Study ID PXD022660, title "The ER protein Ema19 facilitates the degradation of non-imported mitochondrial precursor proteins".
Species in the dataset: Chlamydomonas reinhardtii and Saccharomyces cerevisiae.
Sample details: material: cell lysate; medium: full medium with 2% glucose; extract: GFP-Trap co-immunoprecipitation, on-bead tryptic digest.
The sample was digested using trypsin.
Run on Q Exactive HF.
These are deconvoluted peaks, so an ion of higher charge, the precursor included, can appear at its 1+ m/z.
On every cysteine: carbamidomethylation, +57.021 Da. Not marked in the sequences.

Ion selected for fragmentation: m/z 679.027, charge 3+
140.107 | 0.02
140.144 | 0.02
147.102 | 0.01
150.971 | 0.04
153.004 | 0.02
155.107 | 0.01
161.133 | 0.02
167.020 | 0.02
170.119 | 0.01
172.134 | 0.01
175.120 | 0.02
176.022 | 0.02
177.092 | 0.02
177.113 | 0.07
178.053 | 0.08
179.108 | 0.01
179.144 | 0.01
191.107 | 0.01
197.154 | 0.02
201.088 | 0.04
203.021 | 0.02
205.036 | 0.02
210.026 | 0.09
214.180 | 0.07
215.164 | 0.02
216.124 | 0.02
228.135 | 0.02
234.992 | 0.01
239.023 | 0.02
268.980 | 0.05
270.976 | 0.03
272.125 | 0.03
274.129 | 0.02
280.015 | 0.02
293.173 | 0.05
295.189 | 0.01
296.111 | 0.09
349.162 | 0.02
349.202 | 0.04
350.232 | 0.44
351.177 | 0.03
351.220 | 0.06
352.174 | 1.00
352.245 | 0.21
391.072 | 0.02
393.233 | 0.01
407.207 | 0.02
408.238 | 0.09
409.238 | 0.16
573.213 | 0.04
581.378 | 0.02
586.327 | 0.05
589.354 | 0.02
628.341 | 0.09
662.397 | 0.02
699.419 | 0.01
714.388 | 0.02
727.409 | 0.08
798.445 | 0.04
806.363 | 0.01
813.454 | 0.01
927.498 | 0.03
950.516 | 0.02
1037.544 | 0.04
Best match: (+43.01)-RVESIVAEASDFVTEVLK
Probability: 35%
Fragment matches:
140.107 | 0.02 [unassigned]
140.144 | 0.02 [unassigned]
147.102 | 0.01 [unassigned]
150.971 | 0.04 [unassigned]
153.004 | 0.02 [unassigned]
155.107 | 0.01 [unassigned]
161.133 | 0.02 [unassigned]
167.020 | 0.02 [unassigned]
170.119 | 0.01 [unassigned]
172.134 | 0.01 [unassigned]
175.120 | 0.02 [unassigned]
176.022 | 0.02 [unassigned]
177.092 | 0.02 [unassigned]
177.113 | 0.07 [unassigned]
178.053 | 0.08 [unassigned]
179.108 | 0.01 [unassigned]
179.144 | 0.01 [unassigned]
191.107 | 0.01 [unassigned]
197.154 | 0.02 [unassigned]
201.088 | 0.04 [unassigned]
203.021 | 0.02 [unassigned]
205.036 | 0.02 [unassigned]
210.026 | 0.09 [unassigned]
214.180 | 0.07 [unassigned]
215.164 | 0.02 [unassigned]
216.124 | 0.02 [unassigned]
228.135 | 0.02 [unassigned]
234.992 | 0.01 [unassigned]
239.023 | 0.02 [unassigned]
268.980 | 0.05 [unassigned]
270.976 | 0.03 [unassigned]
272.125 | 0.03 [unassigned]
274.129 | 0.02 [unassigned]
280.015 | 0.02 [unassigned]
293.173 | 0.05 [unassigned]
295.189 | 0.01 [unassigned]
296.111 | 0.09 [unassigned]
349.162 | 0.02 [unassigned]
349.202 | 0.04 [unassigned]
350.232 | 0.44 [unassigned]
351.177 | 0.03 [unassigned]
351.220 | 0.06 [unassigned]
352.174 | 1.00 [unassigned]
352.245 | 0.21 [unassigned]
391.072 | 0.02 [unassigned]
393.233 | 0.01 [unassigned]
407.207 | 0.02 [unassigned]
408.238 | 0.09 [unassigned]
409.238 | 0.16 [y7-H2O++]
573.213 | 0.04 [unassigned]
581.378 | 0.02 [unassigned]
586.327 | 0.05 [unassigned]
589.354 | 0.02 [y5+]
628.341 | 0.09 [b5+]
662.397 | 0.02 [unassigned]
699.419 | 0.01 [unassigned]
714.388 | 0.02 [unassigned]
727.409 | 0.08 [b6+]
798.445 | 0.04 [b7+]
806.363 | 0.01 [unassigned]
813.454 | 0.01 [unassigned]
927.498 | 0.03 [b8+]
950.516 | 0.02 [y8+]
1037.544 | 0.04 [y9+]